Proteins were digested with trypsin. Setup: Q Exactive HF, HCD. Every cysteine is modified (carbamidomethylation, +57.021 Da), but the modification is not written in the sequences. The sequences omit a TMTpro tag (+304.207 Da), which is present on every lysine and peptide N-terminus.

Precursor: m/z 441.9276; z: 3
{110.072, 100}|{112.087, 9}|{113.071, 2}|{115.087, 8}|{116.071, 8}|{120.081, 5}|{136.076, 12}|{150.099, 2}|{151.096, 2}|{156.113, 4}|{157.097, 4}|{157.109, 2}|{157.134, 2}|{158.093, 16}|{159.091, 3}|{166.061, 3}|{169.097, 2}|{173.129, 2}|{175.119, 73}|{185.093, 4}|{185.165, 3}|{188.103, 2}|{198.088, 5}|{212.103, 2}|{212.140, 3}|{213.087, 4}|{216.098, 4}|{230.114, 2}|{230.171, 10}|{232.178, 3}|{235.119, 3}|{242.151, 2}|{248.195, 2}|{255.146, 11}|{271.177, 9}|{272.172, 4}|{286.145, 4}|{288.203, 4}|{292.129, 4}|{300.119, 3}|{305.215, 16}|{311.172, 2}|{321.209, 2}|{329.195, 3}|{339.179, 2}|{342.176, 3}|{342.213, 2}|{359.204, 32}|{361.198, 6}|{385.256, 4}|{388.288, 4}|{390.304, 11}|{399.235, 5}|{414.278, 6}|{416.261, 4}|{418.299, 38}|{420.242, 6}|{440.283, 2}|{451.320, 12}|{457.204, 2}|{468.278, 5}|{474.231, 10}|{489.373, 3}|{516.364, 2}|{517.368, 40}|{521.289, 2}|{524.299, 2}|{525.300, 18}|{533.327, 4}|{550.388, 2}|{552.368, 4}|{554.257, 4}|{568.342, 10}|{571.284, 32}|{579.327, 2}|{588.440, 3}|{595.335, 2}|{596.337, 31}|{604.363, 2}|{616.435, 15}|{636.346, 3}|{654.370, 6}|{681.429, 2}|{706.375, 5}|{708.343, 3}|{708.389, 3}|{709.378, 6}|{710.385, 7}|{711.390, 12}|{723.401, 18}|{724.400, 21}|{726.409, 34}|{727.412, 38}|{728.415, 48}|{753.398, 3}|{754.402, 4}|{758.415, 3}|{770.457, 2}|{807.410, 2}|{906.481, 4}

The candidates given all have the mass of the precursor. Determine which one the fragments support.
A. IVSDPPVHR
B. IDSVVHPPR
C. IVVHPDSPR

Candidate C, IVVHPDSPR. The number of matched b and y ions is 5 for A, 5 for B and 12 for C.

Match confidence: 99%
Ions assigned:
immonium H: 110.072
immonium R-NH3: 112.087
SP-CO internal: 157.097
y1-H2O: 157.109
y1-NH3: 158.093
y1: 175.119
SP internal: 185.093
PD internal: 213.087
HP internal: 235.119
y2-NH3: 255.146
y2: 272.172
y5++: 286.145
PDS internal: 300.119
cleaved tag: 305.215
y3-NH3: 342.176
y3: 359.204
a1: 390.304
b1: 418.299
y4-NH3: 457.204
y4: 474.231
a2: 489.373
b2: 517.368
y5-NH3: 554.257
y5: 571.284
a3: 588.440
b3: 616.435
y6: 708.343
y7: 807.410
y8: 906.481